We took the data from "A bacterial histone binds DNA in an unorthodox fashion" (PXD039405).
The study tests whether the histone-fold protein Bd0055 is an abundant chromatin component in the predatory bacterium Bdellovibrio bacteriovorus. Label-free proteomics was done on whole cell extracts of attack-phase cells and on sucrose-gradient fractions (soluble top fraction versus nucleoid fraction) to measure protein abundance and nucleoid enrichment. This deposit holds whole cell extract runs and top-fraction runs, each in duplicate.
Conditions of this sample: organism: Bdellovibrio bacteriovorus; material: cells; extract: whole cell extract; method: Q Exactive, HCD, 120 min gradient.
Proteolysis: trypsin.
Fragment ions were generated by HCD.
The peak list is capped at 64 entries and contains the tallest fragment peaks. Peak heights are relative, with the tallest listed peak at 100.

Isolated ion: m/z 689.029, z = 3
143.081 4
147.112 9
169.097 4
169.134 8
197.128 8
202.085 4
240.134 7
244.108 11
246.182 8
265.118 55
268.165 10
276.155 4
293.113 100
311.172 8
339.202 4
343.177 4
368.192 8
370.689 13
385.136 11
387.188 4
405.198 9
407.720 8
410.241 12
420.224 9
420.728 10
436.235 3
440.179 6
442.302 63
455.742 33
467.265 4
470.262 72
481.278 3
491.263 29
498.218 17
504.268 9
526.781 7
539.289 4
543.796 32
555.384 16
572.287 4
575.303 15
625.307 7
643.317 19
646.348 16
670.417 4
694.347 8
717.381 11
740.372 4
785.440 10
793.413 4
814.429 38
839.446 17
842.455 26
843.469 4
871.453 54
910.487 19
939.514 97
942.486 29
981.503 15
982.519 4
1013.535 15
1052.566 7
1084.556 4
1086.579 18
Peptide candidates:
* WGVSAAAPVAAAAAGPAAAVEEK - almost certain, 99%
PTMs: none
Intensity explained: 35%
Backbone bonds with an ion: 19 of 22
Protein's organism: Bdellovibrio bacteriovorus
Order taken from the database: W1-G2, S4-A6
Assigned peaks: 147.11 (y1); 276.16 (y2); 405.20 (y3); 504.27 (y4); 575.30 (y5); 646.35 (y6); 717.38 (y7); 814.43 (y8); 407.72 (y8++); 871.45 (y9); 436.24 (y9++); 942.49 (y10); 1013.54 (y11); 1084.56 (y12); 244.11 (b2); 343.18 (b3); 572.29 (b6); 643.32 (b7); 740.37 (b8); 839.45 (b9); 910.49 (b10); 981.50 (b11); 1052.57 (b12); 387.19 (y3-H2O); 625.31 (b7-H2O); 240.13 (internal-AAP); 268.17 (internal-APV); 311.17 (internal-AAAP); 339.20 (internal-AAPV); 410.24 (internal-PVAAA); 481.28 (internal-PVAAAA)
Likely interfering peptide: YEFPGDDIPVVK (2+, m/z 689.85): 246.18 (y2); 293.11 (b2); 440.18 (b3); 442.30 (y4); 555.38 (y5); 670.42 (y6); 785.44 (y7); 939.51 (y9); 1086.58 (y10)